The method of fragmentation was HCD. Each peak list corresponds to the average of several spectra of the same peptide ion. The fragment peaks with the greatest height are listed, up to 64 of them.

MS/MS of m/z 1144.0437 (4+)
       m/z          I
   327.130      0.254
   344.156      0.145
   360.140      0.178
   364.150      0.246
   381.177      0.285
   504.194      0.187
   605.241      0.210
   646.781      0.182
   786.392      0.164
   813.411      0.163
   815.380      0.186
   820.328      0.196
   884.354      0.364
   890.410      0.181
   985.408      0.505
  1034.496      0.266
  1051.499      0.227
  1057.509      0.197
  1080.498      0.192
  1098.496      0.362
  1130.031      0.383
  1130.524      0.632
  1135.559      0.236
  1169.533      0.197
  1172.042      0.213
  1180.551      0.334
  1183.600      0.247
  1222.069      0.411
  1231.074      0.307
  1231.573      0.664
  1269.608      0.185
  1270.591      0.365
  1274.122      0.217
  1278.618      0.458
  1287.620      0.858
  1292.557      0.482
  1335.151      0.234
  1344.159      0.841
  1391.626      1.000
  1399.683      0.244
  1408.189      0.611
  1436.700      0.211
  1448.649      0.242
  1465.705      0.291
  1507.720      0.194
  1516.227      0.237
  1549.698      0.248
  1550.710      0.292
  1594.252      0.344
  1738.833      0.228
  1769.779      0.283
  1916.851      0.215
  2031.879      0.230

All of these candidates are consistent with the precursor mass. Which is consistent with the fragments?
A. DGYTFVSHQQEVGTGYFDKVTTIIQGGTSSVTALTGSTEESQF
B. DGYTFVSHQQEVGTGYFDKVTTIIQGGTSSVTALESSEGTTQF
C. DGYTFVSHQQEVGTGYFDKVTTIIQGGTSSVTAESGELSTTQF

A, peptide DGYTFVSHQQEVGTGYFDKVTTIIQGGTSSVTALTGSTEESQF. Match counts for b and y ions: 24 for A, 21 for B and 20 for C.

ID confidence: 99%
Labelled peaks:
* 381.177 = y3
* 884.354 = y8
* 985.408 = y9
* 1098.496 = y10
* 1169.533 = y11
* 1270.591 = y12
* 1292.557 = b11
* 646.781 = b11 2+
* 1391.626 = b12
* 1448.649 = b13
* 1549.698 = b14
* 1769.779 = b16
* 1916.851 = b17
* 2031.879 = b18
* 1080.498 = b19 2+
* 1130.031 = b20 2+
* 1180.551 = b21 2+
* 1231.074 = b22 2+
* 1287.620 = b23 2+
* 1344.159 = b24 2+
* 1408.189 = b25 2+
* 1436.700 = b26 2+
* 1135.559 = b32 3+
* 1278.618 = b37 3+
* 364.150 = y3-NH3
* 1172.042 = b21-NH3 2+
* 1222.069 = b22-H2O 2+
* 1335.151 = b24-H2O 2+
* 1399.683 = b25-NH3 2+
* 1594.252 = b30-NH3 2+
* 344.156 = internal QGGT
* 360.140 = internal TEE
* 1130.524 = b20 2+ M+1
* 1231.573 = b22 2+ M+1
* 1550.710 = b14 M+1